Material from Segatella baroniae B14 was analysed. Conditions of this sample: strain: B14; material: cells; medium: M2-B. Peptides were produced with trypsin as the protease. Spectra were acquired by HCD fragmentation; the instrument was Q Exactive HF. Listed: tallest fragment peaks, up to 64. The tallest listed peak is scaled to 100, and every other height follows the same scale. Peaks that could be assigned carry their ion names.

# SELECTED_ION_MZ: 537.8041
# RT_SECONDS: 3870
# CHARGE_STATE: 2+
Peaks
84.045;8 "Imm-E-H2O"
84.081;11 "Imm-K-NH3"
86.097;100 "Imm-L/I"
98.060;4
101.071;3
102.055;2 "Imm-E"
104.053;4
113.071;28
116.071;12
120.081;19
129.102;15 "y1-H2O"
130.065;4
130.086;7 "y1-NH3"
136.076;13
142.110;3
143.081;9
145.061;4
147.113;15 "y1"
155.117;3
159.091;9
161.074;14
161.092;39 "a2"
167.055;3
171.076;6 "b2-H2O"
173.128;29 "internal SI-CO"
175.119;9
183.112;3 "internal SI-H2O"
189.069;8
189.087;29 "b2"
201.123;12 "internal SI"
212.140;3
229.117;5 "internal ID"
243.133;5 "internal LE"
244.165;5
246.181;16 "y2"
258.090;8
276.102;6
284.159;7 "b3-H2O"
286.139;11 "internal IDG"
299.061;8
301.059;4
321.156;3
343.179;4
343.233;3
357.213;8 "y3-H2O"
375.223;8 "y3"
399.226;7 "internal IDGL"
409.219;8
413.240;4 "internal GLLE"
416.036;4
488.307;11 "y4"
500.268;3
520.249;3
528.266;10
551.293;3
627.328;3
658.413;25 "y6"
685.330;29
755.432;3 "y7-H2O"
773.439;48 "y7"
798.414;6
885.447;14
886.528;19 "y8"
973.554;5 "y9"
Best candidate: TSIDGLLEVK 99%
Modifications: none | Chemical formula: C47H83N11O17 | Theoretical neutral mass: 1073.5968 Da | Error: -3.0 ppm | Share of listed intensity explained: 63% | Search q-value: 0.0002 | Precursor neutral mass: 1073.594 Da | Stretches of unproven order: G5-L6